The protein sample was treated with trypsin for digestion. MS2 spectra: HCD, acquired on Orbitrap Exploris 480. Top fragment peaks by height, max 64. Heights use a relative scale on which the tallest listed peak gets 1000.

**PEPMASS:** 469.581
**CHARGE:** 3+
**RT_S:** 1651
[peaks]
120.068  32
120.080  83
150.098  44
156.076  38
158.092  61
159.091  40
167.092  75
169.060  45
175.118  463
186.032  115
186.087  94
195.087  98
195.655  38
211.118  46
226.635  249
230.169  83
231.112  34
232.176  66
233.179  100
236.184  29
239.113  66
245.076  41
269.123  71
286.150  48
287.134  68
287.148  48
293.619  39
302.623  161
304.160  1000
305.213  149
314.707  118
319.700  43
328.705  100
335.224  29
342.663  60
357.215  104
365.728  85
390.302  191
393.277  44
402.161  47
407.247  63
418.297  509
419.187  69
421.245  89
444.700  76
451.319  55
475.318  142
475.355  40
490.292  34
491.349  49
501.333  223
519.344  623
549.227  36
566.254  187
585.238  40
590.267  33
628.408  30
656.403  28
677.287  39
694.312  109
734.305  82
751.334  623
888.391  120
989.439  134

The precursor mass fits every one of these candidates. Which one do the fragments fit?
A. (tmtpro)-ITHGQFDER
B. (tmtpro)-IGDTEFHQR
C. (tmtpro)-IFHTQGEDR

A
b and y ions with a match: 15 for A, 4 for B and 4 for C.

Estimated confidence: secure, 99%
Identified fragments: {"imm. F": 120.080, "y(1)-NH3": 158.092, "int. HG-CO": 167.092, "y(1)": 175.118, "int. GQ": 186.087, "int. HG": 195.087, "int. TH-CO": 211.118, "int. TH": 239.113, "int. DE": 245.076, "y(2)-H2O": 286.150, "y(2)-NH3": 287.134, "y(2)": 304.160, "cleaved tag": 305.213, "b(3)-H2O^2": 319.700, "b(3)^2": 328.705, "b(4)^2": 357.215, "a(1)": 390.302, "y(3)-NH3": 402.161, "b(1)": 418.297, "y(3)": 419.187, "b(5)^2": 421.245, "y(7)^2": 444.700, "a(2)": 491.349, "b(2)-H2O": 501.333, "b(2)": 519.344, "y(4)-NH3": 549.227, "y(4)": 566.254, "a(3)": 628.408, "b(3)": 656.403, "y(5)-NH3": 677.287, "y(5)": 694.312, "y(6)-NH3": 734.305, "y(6)": 751.334, "y(7)": 888.391, "y(8)": 989.439}